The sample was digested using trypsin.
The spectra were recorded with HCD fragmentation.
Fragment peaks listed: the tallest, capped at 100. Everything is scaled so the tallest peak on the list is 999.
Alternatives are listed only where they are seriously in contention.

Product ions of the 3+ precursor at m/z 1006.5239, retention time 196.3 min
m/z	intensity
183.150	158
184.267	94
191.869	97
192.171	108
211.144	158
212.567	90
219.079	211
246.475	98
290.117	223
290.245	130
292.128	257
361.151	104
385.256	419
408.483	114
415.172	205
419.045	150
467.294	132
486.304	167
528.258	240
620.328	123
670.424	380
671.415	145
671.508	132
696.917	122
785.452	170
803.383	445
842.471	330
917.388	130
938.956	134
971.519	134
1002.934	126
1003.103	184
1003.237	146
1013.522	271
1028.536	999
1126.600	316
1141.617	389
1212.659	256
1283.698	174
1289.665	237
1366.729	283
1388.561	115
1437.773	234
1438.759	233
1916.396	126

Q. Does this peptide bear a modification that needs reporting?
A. Yes, the peptide has oxidation on M14.

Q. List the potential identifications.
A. NYHLFQPLLYQVAM[Oxidation]AALGEGDIATPLR (high)

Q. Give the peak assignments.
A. 385.256 is y3, 486.304 is y4, 670.424 is y6, 785.452 is y7, 842.471 is y8, 971.519 is y9, 1028.536 is y10, 1141.617 is y11, 1212.659 is y12, 1283.698 is y13, 415.172 is b3, 528.258 is b4, 803.383 is b6, 1013.522 is b8, 1126.600 is b9, 1289.665 is b10, 1366.729 is y14-64, 1437.773 is y15-64, 183.150 is internal PL-28, 211.144 is internal PL, 219.079 is internal AM[Oxidation], 290.117 is internal AM[Oxidation]A, 292.128 is internal YQ, 361.151 is internal AM[Oxidation]AA

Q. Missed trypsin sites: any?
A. It has none.